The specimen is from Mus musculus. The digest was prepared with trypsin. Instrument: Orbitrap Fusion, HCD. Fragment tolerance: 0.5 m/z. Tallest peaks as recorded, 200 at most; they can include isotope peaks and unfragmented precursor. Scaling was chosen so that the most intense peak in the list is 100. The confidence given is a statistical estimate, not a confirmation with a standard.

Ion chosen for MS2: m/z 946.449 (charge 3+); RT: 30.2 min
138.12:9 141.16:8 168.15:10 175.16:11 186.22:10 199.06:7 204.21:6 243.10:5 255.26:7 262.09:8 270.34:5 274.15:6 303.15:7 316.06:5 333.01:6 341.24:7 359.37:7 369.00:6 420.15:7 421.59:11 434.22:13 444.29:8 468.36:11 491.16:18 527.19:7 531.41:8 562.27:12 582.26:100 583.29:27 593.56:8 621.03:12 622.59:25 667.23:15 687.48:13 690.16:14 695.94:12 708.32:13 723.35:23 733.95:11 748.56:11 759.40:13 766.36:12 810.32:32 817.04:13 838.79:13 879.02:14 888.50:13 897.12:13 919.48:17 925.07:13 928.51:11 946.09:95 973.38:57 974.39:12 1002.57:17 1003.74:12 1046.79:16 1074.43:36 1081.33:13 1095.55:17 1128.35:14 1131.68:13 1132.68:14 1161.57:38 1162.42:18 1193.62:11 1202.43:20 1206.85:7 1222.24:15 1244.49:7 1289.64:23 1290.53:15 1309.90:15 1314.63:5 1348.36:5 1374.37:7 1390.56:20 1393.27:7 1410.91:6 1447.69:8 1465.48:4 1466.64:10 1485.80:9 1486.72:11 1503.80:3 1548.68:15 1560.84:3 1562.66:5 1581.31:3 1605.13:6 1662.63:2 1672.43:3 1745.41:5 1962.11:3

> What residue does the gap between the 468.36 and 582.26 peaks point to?
A difference of 113.90 is observed; it matches asparagine (N), residue mass 114.04.

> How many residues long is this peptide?
27 amino acid residues.

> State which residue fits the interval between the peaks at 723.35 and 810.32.
That is a gap of 86.97, so it matches serine (S) (residue mass 87.03).

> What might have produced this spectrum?
RTLPNPPPEEASTGTQSTYSTMGTASR
Chance of being right: 99%

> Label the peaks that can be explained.
b5 582.26; y9 973.38; y11 1161.57; y10 1074.43; y8 810.32; b5+i 583.29; b12 or y12 1289.64; y7 723.35; y13 or b13 1390.56; b23²⁺ or b11 1202.43; y5 491.16; y11+i 1162.42; b9 1002.57; y15 or b15 1548.68; y22²⁺ 1128.35; y4 434.22; b16²⁺ 838.79; b7-NH3 759.40; y9+i 974.39; b9+i 1003.74; y13²⁺ or b13²⁺ 695.94; b4 468.36; b23-H2O²⁺ 1193.62; y1 175.16; b3²⁺ 186.22; y2 262.09; y3 333.01; y3-NH3 316.06

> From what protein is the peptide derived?
Protein piccolo (Pclo, Q9QYX7), residues 3650 to 3676.

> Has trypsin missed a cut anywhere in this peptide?
The peptide has 1, after R1.

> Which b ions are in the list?
b3, b4, b5, b9 and b16.